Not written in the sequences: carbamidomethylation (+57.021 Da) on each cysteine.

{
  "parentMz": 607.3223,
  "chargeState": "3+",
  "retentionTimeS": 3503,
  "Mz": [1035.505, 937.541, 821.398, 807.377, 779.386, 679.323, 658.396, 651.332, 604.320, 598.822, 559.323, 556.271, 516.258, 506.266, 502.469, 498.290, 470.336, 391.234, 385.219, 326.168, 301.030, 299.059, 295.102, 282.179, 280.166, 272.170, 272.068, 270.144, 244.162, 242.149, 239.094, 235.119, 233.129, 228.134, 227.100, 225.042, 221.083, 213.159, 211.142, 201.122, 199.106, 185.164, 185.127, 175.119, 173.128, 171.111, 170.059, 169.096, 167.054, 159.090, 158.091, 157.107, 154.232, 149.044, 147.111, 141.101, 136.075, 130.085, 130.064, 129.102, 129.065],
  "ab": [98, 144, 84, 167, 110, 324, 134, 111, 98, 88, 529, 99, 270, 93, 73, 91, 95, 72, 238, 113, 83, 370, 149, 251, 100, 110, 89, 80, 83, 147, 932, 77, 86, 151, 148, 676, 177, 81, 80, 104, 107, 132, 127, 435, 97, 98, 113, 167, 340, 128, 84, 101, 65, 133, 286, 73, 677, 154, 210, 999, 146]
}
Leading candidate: LRDMYQQQVVPALMK 0.99
Mass error: -1.9 ppm
Explained intensity: 37%
Cleavages seen: 8 of 14
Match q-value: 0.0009
From protein: Large ribosomal subunit protein uL5 (rplE, A0A0K2G9J7)
Protein positions: 40-54
Organism: Nitrospira moscoviensis
Order not fixed by the main ion series: L1-D3, Q7-V9, P11-A12, L13-M14
Assigned peaks: 147.111 -> y1; 391.234 -> y3; 559.323 -> y5; 280.166 -> y5++; 658.396 -> y6; 385.219 -> b3; 516.258 -> b4; 679.323 -> b5; 807.377 -> b6; 129.102 -> y1-H2O; 130.085 -> y1-NH3; 779.386 -> a6; 282.179 -> internal PAL; 136.075 -> imm. Y

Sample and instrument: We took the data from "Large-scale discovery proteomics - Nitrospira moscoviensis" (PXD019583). The biological material was derived from Nitrospira moscoviensis. Enzyme: trypsin. Acquired on Q Exactive.